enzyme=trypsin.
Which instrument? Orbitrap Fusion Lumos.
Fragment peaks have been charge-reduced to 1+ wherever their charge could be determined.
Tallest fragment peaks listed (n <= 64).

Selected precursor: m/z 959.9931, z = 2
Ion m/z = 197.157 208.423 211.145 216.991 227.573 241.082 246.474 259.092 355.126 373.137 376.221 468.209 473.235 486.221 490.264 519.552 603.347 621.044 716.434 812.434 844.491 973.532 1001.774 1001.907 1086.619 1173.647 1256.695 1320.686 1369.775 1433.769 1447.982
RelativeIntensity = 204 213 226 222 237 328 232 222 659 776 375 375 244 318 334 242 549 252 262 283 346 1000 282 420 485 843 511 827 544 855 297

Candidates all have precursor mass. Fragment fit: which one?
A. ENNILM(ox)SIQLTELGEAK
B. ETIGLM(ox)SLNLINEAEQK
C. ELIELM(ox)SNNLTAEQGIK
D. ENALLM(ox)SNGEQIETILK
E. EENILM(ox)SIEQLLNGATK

Candidate E, EENILM(ox)SIEQLLNGATK. Matched b and y ions by option: 0 for A, 0 for B, 1 for C, 0 for D and 13 for E.

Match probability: 0.99
Fragment ions: b(2)-H2O = 241.082; b(2) = 259.092; b(3)-H2O = 355.126; b(3) = 373.137; y(4) = 376.221; b(4)-H2O = 468.209; y(5)-NH3 = 473.235; b(4) = 486.221; y(5) = 490.264; y(6) = 603.347; y(7) = 716.434; y(8) = 844.491; y(9) = 973.532; y(10) = 1086.619; y(11) = 1173.647; y(12)-CH4SO = 1256.695; y(12) = 1320.686; y(13)-CH4SO = 1369.775; y(13) = 1433.769